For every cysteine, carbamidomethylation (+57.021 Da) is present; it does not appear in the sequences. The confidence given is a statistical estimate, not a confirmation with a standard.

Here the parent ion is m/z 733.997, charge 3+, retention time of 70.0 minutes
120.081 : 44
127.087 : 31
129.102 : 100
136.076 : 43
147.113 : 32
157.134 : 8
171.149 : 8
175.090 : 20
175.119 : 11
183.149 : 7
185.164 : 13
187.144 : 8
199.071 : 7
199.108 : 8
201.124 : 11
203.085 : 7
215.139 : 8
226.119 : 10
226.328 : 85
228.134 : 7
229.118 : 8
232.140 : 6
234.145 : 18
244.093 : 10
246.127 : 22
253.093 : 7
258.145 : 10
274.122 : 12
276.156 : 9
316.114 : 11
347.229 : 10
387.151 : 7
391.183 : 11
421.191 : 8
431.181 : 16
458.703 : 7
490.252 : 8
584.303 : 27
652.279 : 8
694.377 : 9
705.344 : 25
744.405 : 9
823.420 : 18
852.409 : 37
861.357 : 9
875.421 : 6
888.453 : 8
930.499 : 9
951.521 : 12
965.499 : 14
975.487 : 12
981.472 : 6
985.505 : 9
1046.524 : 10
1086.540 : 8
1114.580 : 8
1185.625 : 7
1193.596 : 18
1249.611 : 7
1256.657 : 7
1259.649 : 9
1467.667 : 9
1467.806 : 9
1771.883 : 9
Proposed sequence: HDKYMADMNELFSQVDEK (99%)
Molecular formula: C94H142N24O33S2 | Theoretical neutral mass: 2198.9613 Da | Bonds covered: 9 of 17 | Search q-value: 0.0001 | Observed mass: 2198.969 Da
Peak annotations:
120.081 : 44 (imm(F))
127.087 : 31 (unassigned)
129.102 : 100 (y1-18)
136.076 : 43 (imm(Y))
147.113 : 32 (y1)
157.134 : 8 (unassigned)
171.149 : 8 (unassigned)
175.090 : 20 (unassigned)
175.119 : 11 (unassigned)
183.149 : 7 (unassigned)
185.164 : 13 (unassigned)
187.144 : 8 (unassigned)
199.071 : 7 (unassigned)
199.108 : 8 (unassigned)
201.124 : 11 (unassigned)
203.085 : 7 (unassigned)
215.139 : 8 (unassigned)
226.119 : 10 (unassigned)
226.328 : 85 (unassigned)
228.134 : 7 (unassigned)
229.118 : 8 (unassigned)
232.140 : 6 (unassigned)
234.145 : 18 (unassigned)
244.093 : 10 (unassigned)
246.127 : 22 (unassigned)
253.093 : 7 (b2)
258.145 : 10 (y2-18)
274.122 : 12 (unassigned)
276.156 : 9 (y2)
316.114 : 11 (unassigned)
347.229 : 10 (unassigned)
387.151 : 7 (unassigned)
391.183 : 11 (y3)
421.191 : 8 (unassigned)
431.181 : 16 (b7(2+))
458.703 : 7 (unassigned)
490.252 : 8 (y4)
584.303 : 27 (unassigned)
652.279 : 8 (unassigned)
694.377 : 9 (unassigned)
705.344 : 25 (y6)
744.405 : 9 (unassigned)
823.420 : 18 (unassigned)
852.409 : 37 (y7)
861.357 : 9 (b7)
875.421 : 6 (unassigned)
888.453 : 8 (unassigned)
930.499 : 9 (unassigned)
951.521 : 12 (unassigned)
965.499 : 14 (y8)
975.487 : 12 (unassigned)
981.472 : 6 (unassigned)
985.505 : 9 (unassigned)
1046.524 : 10 (unassigned)
1086.540 : 8 (unassigned)
1114.580 : 8 (unassigned)
1185.625 : 7 (unassigned)
1193.596 : 18 (unassigned)
1249.611 : 7 (unassigned)
1256.657 : 7 (unassigned)
1259.649 : 9 (unassigned)
1467.667 : 9 (unassigned)
1467.806 : 9 (unassigned)
1771.883 : 9 (unassigned)

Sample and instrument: Material from Rattus norvegicus was analysed. The sample: strain: Brown Norway; material: visual cortex. Enzyme used for proteolysis: trypsin. The spectra were recorded on Orbitrap Exploris 480.